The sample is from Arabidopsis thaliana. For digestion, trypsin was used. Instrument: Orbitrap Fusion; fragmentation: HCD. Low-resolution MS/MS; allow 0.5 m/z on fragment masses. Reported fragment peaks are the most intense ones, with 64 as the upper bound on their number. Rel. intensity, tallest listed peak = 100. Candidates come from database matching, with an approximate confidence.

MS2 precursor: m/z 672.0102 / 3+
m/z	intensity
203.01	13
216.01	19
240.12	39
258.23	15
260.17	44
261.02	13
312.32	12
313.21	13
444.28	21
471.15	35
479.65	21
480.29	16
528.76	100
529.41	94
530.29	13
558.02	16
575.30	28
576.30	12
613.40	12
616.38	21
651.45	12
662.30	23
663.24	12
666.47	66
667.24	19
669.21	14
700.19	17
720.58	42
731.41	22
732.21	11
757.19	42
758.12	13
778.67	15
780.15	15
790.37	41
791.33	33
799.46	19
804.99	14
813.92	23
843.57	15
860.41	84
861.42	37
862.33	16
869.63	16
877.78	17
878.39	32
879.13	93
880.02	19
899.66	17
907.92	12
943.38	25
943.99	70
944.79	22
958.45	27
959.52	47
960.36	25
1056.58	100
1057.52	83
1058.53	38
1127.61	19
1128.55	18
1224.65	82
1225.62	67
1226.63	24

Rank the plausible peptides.
KEAMDSKPAPVEDNLELK
Chance of being right: 99%

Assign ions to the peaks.
240.12 → b(2)-H2O
258.23 → b(2)
260.17 → y(2)
444.28 → b(8)(2+)
479.65 → b(9)(2+)
528.76 → y(9)(2+) or b(10)(2+)
575.30 → b(5)
576.30 → b(5) 13C
616.38 → y(5)
662.30 → b(6)
663.24 → b(6) 13C
720.58 → y(13)(2+)
731.41 → y(6)
757.19 → b(14)(2+)
790.37 → b(7)
843.57 → y(15)(2+)
860.41 → y(7)
861.42 → y(7) 13C
878.39 → b(16)(2+)
879.13 → y(16)(2+)
943.38 → y(17)(2+)
958.45 → b(9)
959.52 → y(8)
960.36 → y(8) 13C
1056.58 → y(9)
1057.52 → y(9) 13C
1127.61 → y(10)
1224.65 → y(11)
1225.62 → y(11) 13C

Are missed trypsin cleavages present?
missed=1; after K1.

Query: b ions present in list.
b2, b5, b6, b7, b8, b9, b14 and b16.